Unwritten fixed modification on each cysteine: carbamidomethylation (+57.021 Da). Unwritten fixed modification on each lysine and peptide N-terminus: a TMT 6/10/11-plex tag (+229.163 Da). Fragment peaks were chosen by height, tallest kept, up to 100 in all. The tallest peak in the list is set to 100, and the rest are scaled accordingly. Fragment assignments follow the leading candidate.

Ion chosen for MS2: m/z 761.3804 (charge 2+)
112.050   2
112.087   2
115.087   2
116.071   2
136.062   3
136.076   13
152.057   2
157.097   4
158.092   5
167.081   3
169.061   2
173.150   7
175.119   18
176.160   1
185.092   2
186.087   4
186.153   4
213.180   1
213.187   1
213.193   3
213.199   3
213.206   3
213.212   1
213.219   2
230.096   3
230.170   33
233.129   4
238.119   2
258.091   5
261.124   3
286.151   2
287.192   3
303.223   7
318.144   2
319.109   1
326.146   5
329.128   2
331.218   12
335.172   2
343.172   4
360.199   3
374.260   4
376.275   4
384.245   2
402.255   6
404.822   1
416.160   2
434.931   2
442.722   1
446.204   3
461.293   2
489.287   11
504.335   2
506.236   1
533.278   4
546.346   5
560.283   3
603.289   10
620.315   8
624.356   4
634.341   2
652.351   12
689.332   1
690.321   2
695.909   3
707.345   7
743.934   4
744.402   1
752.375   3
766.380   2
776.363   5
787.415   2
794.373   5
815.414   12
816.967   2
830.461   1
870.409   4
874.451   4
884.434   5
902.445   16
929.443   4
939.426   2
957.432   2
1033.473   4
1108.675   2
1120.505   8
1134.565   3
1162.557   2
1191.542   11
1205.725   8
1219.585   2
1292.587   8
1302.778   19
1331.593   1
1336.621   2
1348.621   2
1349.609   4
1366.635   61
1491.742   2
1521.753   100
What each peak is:
  175.119 y1
  360.199 y3
  620.315 y5
  707.345 y6
  870.409 y7
  1033.473 y8
  1120.505 y9
  1191.542 y10
  331.218 b1
  402.255 b2
  489.287 b3
  652.351 b4
  815.414 b5
  902.445 b6
  1162.557 b8
  1219.585 b9
  158.092 y1-NH3
  286.151 y2-NH3
  343.172 y3-NH3
  506.236 y4-NH3
  603.289 y5-NH3
  689.332 y6-H2O
  690.321 y6-NH3
  384.245 b2-H2O
  634.341 b4-H2O
  884.434 b6-H2O
  303.223 a1
  374.260 a2
  461.293 a3
  624.356 a4
  787.415 a5
  874.451 a6
  1134.565 a8
  752.375 parent-H2O^2
  1521.753 parent
  318.144 internal PYG
  446.204 internal PYGQ
  112.087 Imm-R-NH3
  136.076 Imm-Y
  230.170 whole tag
Ranking:
#1 TASYYSPYGQR (0.99)
Formula: C66[13C]4H101N16[15N]O21
Bonds covered: 9 of 10
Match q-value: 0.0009
Precursor neutral mass: 1520.746 Da
Order not shown by the fragments: P7-Y8

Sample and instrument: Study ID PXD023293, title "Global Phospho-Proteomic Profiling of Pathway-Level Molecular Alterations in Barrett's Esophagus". Species: Homo sapiens. Conditions of this sample: material: esophageal biopsy; multiplexed: Barrett's esophagus, paired adjacent normal and non-Barrett's control biopsies. The digesting enzyme was trypsin. Instrument = Q Exactive HF-X. Peaks come from MaxQuant's processed lists, in which most multiply charged fragments are given as 1+.